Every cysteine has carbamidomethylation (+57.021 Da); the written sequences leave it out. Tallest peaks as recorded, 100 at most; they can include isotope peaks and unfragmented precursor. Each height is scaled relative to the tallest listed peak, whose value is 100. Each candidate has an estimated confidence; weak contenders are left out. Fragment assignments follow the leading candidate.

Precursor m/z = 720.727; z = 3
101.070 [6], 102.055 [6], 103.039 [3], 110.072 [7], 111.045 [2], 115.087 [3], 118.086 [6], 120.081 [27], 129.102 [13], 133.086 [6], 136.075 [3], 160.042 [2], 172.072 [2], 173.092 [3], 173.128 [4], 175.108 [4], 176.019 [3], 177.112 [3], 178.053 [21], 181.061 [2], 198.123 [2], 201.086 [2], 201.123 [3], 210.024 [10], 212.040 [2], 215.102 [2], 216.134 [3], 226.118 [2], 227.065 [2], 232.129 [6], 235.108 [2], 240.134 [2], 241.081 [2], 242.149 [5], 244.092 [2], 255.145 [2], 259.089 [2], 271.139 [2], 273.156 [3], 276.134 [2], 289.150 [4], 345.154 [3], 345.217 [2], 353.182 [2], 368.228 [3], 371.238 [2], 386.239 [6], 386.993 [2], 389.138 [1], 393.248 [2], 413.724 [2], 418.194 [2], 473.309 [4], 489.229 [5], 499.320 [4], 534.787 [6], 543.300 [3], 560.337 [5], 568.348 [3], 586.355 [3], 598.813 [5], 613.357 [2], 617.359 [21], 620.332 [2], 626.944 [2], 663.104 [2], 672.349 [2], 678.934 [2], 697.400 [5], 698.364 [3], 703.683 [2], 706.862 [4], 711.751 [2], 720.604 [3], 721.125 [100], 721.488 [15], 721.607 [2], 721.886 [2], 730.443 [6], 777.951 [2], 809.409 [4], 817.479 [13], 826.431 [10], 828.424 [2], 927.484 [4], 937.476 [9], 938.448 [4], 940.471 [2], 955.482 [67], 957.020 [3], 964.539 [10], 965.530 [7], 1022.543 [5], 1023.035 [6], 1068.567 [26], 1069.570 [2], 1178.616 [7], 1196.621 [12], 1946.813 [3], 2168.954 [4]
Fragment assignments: 118.086 [y1], 232.129 [y2], 345.217 [y3], 473.309 [y4], 560.337 [y5], 617.359 [y6], 730.443 [y7], 817.479 [y8], 964.539 [y9], 242.149 [b2], 568.348 [b5], 697.400 [b6], 826.431 [b7], 413.724 [b7²⁺], 955.482 [b8], 1068.567 [b9], 534.787 [b9²⁺], 1196.621 [b10], 598.813 [b10²⁺], 672.349 [b11²⁺], 215.102 [y2-NH3], 809.409 [b7-NH3], 937.476 [b8-H2O], 938.448 [b8-NH3], 1178.616 [b10-H2O], 706.862 [b12-H2O²⁺], 101.070 [a1], 927.484 [a8], 173.128 [internal-SL-CO], 198.123 [internal-SK-H2O], 201.123 [internal-SL], 216.134 [internal-SK], 235.108 [internal-FS], 255.145 [internal-GSK-H2O], 273.156 [internal-GSK], 276.134 [internal-QF], 386.239 [internal-LGSK], 102.055 [Imm-E], 120.081 [Imm-F], 1069.570 [b9 iso1]
Possible peptides:
- QIRGLEEELQFSLGSKINV (prob. 99%)
PTMs: none; Molecular formula: C95H158N26O31; Monoisotopic mass: 2159.1586 Da; Share of listed intensity explained: 50%; Bond coverage: 15 of 18; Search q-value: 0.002; Order taken from the database: Q1-I2, R3-L5

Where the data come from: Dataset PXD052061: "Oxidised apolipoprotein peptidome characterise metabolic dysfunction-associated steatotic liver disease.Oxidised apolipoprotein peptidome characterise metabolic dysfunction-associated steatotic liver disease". The sample was prepared from Homo sapiens. Experimental condition: material: serum. Protease digestion: not performed. The instrument in this experiment was Q Exactive.